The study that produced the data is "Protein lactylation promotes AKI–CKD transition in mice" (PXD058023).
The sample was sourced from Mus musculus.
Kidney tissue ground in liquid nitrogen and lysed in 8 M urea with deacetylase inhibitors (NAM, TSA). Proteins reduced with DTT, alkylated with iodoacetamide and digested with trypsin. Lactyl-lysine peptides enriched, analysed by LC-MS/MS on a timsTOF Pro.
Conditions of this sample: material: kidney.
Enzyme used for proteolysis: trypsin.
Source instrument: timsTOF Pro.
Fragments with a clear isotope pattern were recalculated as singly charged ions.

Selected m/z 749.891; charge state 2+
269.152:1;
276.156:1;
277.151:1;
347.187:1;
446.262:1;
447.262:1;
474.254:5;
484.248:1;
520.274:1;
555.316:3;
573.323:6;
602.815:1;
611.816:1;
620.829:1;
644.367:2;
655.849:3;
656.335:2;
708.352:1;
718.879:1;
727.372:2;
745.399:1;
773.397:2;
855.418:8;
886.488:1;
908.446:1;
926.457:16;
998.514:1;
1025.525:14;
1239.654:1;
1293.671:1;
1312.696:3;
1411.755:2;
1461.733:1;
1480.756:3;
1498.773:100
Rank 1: STAK(hib)VAEIEHAEK
Estimated confidence: high, 90%
Alternatives: none found
Formula: C64H107N17O24 | Share of listed intensity explained: 89% | Bond coverage: 11 of 12 | Protein: T-complex protein 1 subunit beta (Cct2, P80314) | Residues: 260-272 | Organism: Mus musculus | Measured neutral mass: 1497.767 Da | Specificity: one end was not made by the enzyme | Order not shown by the fragments: E12-K13
Interpreted peaks:
- y2 +EK, 276.156
- y3 +A, 347.187
- y4 +H, 484.248
- y7 +EIE, 855.418
- y8 +A, 926.457
- y9 +V, 1025.525
- y10 +K(hib), 1239.654
- y11^2 +A, 655.849
- y12 +T, 1411.755
- b4, 474.254
- b5 +V, 573.323
- b6 +A, 644.367
- b7 +E, 773.397
- b8 +I, 886.488
- y8-H2O, 908.446
- y10-NH3^2, 611.816
- y11-NH3, 1293.671
- b5-H2O, 555.316
- b9-NH3, 998.514
- a4, 446.262
- precursor, 1498.773